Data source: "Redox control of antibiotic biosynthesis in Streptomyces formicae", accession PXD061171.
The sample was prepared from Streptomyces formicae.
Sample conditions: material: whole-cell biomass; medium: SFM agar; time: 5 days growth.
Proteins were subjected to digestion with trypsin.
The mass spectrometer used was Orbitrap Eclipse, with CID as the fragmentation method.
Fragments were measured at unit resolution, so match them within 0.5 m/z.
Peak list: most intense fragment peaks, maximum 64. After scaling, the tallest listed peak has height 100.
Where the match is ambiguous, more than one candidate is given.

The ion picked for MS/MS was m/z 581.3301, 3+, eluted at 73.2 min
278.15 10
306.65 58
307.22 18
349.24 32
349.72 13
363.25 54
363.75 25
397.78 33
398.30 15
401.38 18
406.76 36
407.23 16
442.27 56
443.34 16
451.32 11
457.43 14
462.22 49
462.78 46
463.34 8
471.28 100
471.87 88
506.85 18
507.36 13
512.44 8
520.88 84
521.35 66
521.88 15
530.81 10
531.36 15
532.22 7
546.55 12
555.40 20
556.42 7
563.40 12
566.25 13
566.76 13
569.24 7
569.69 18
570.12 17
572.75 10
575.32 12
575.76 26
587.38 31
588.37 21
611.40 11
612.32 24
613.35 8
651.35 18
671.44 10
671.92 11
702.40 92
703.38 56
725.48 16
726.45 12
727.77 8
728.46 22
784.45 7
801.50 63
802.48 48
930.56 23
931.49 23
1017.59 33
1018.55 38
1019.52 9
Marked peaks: {"587.38": "y5", "702.40": "y6 +D", "801.50": "y7 +V", "930.56": "y8 +E", "1017.59": "y9 +S", "651.35": "y12^2+ +LGL", "442.27": "b1 +(+304.21)-H", "555.40": "b2 +L", "278.15": "b2^2+", "612.32": "b3 +G", "306.65": "b3^2+", "725.48": "b4 +L", "363.25": "b4^2+", "406.76": "b5^2+ +S", "471.28": "b6^2+ +E", "520.88": "b7^2+ +V", "671.44": "b10^2+ +DGE", "727.77": "b11^2+ +L", "401.38": "y3 or y7^2+", "575.32": "precursor-18^3+", "443.34": "b1 iso1", "556.42": "b2 iso1", "613.35": "b3 iso1"}
Rank 1: (+304.21)-HLGLSEVDGELLR (0.99)
Elemental formula: C70[13C]7H129N19[15N]2O24 | Calculated monoisotopic mass: 1740.9695 Da | Mass error: -0.6 ppm | Matched intensity: 47% | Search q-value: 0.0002 | From protein: Aldo-keto reductase (KY5_0368, A0A291Q1L5) | Protein positions: 151-163